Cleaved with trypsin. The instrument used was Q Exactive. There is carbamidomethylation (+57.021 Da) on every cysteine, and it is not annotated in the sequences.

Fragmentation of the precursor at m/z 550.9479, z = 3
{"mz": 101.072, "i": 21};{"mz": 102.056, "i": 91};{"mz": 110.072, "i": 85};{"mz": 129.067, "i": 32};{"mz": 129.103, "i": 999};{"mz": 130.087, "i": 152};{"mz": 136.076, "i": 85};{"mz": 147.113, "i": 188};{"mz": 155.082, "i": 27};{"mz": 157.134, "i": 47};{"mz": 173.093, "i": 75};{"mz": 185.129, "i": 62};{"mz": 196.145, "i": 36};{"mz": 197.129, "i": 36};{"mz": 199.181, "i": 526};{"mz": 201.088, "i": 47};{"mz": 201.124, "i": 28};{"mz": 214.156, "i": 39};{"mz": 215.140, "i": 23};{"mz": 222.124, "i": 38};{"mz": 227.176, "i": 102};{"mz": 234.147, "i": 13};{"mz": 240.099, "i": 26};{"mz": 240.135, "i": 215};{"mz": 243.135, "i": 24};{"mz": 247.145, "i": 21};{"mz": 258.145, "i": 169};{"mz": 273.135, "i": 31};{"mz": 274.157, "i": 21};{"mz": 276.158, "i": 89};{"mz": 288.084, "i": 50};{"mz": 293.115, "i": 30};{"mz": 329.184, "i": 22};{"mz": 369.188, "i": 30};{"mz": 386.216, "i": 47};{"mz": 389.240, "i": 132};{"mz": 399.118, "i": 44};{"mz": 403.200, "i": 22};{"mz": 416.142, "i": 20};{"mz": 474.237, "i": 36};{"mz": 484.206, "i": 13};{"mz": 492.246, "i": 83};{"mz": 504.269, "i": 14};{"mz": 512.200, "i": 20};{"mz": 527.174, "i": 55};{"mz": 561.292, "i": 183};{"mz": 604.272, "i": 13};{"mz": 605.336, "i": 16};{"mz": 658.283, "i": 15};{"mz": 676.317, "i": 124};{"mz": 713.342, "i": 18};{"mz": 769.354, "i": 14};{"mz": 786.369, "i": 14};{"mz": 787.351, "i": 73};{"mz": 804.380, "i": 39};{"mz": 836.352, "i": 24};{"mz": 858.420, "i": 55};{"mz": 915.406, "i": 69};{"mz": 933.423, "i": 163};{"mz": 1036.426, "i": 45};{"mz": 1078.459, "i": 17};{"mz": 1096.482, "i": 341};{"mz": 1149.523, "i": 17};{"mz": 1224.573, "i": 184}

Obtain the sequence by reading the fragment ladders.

Neutral precursor mass: 1649.822 Da, from m/z 550.9479 at charge 3+.

y ladder as read from the C-terminus, with water plus a proton (19.018) as the base:
y1 147.113: +128.095 = K
y2 276.158: +129.045 = E
y3 389.240: +113.082 = L/I
y4 504.269: +115.029 = D
y5 561.292: +57.023 = G
y6 676.317: +115.025 = D
y7 804.380: +128.063 = Q
y8 933.423: +129.043 = E
y9 1096.482: +163.059 = Y
y10 1224.573: +128.091 = K
Last y ion to whole peptide (MH+): 426.26 = an open gap

Together the steps give <gap 426.26>KYEQDGDLEK, with each open stretch written as its mass. I and L are not distinguished.

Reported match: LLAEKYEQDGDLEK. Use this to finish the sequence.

- LLAE: calculated 426.248, observed 426.26
Its calculated mass is 1649.815 Da, and the precursor gives 1649.822.

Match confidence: 0.99
Fragment ions:
y1-H2O: 129.103
a2: 199.181
y9: 1096.482
y1: 147.113
y10: 1224.573
y5: 561.292
y2-H2O: 258.145
y8: 933.423
y1-NH3: 130.087
y3: 389.240
y6: 676.317
b2: 227.176
imm E: 102.056
y2: 276.158
imm Y: 136.076
int. AEKY: 492.246
int. AE-CO: 173.093
y7-NH3: 787.351
y8-H2O: 915.406
int. LA: 185.129
int. DGD: 288.084
int. LA-CO: 157.134
int. AE: 201.088
y7: 804.380
int. YE: 293.115
int. LE: 243.135
int. LE-CO: 215.140
int. AEK: 329.184
imm Q: 101.072
int. QDGD: 416.142
y9-H2O: 1078.459
y4: 504.269
y7-H2O: 786.369
y10-NH3++: 604.272